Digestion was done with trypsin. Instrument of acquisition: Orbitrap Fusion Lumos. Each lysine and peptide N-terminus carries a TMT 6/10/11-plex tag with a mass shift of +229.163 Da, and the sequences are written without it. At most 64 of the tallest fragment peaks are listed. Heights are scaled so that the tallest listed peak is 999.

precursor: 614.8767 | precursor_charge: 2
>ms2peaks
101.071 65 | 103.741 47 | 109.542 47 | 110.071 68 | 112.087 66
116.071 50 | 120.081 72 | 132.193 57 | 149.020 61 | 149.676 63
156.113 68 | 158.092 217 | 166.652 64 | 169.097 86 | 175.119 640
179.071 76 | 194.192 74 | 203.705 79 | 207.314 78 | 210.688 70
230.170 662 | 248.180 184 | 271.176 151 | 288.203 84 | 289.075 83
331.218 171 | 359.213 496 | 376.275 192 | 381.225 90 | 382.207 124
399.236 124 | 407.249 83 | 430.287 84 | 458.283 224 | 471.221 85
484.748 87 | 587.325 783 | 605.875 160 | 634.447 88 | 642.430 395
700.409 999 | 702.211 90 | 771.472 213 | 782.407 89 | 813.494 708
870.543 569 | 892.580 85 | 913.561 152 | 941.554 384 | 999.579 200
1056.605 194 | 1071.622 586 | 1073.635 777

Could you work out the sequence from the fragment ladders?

The precursor is at m/z 614.8767, its charge is 2+, and its neutral mass is 1227.739 Da.

y ladder, starting at 19.018 for water plus a proton, read from the C-terminus:
y1 175.119: +156.101 = R
y2 288.203: +113.084 = L/I
y? 642.430: +354.227 = a gap (residues unknown)
y? 771.472: +129.042 = E
y? 870.543: +99.071 = V
Going from the last y ion to the whole peptide (MH+): 358.20 = E with the terminal +229.16

b ions in order from the N-terminus, measured from a proton (1.007):
b1 359.213: +358.206 = E with the terminal +229.16
b2 458.283: +99.070 = V
b3 587.325: +129.042 = E
b4 700.409: +113.084 = L/I
b5 813.494: +113.085 = L/I
b6 941.554: +128.060 = Q
Going from the last b ion to the whole peptide (MH+ minus water): 269.18 = a gap consistent with L/I + R

EVELLQLR matches; calculated mass 1227.739 Da. Telling L from I takes more than these masses.

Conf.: 0.99
Ion assignments: immonium Q (101.071) | immonium R-NH3 (112.087) | y1-NH3 (158.092) | y1 (175.119) | whole tag (230.170) | y2-NH3 (271.176) | y2 (288.203) | a1 (331.218) | b1 (359.213) | y3-NH3 (399.236) | a2 (430.287) | b2 (458.283) | b3 (587.325) | p-H2O++ (605.875) | y5 (642.430) | b4 (700.409) | y6 (771.472) | b5 (813.494) | y7 (870.543) | a6 (913.561) | b6 (941.554)